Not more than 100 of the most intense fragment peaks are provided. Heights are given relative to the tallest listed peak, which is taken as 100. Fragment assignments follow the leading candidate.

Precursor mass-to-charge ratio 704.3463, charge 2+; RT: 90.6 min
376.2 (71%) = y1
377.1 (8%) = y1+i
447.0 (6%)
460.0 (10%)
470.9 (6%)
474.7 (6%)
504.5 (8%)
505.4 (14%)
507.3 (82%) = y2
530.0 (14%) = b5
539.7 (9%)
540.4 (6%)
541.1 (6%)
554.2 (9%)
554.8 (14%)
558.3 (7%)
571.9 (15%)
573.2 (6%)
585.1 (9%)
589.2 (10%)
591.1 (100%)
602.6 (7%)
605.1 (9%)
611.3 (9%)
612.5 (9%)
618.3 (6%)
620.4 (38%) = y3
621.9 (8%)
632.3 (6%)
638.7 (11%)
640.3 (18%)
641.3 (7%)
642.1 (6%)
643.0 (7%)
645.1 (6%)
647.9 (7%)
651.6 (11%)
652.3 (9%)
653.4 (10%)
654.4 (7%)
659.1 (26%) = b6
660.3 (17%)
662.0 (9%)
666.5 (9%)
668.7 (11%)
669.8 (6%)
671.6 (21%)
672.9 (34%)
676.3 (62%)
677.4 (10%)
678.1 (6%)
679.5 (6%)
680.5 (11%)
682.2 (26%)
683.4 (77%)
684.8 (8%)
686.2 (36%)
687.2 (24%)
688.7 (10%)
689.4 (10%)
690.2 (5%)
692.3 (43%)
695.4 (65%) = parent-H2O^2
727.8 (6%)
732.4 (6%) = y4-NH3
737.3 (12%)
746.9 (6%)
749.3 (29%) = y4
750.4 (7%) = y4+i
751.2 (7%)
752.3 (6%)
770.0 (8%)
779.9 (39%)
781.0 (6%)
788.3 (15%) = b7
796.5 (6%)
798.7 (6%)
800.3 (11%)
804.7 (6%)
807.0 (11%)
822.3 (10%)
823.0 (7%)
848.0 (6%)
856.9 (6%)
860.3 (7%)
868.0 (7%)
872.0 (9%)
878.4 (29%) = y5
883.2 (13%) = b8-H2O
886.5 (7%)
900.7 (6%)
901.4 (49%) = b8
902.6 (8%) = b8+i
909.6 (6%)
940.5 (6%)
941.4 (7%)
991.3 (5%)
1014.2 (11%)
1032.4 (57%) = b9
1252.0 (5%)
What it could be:
- DGEDLEELMK[+229.1629] (99%)
Modified residues: a TMT 6/10/11-plex tag on K10 | Elemental formula: C56[13C]4H99N12[15N]O23S | Calculated mass: 1406.6802 Da | Cleavages seen: 5 of 9 | Protein: Plastin-1 (Pls1, Q3V0K9) | Taxon: Mus musculus | Precursor neutral mass: 1406.678 Da

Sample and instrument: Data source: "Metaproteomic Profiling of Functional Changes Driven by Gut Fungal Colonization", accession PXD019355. The origin of the sample is Mus musculus. Recorded for this sample: material: jejunal tissue. Proteolysis was carried out with trypsin. Mass spectrometer: Orbitrap Fusion Lumos. Fragmentation method: CID. Fragment masses are of low resolution, good to about 0.5 m/z.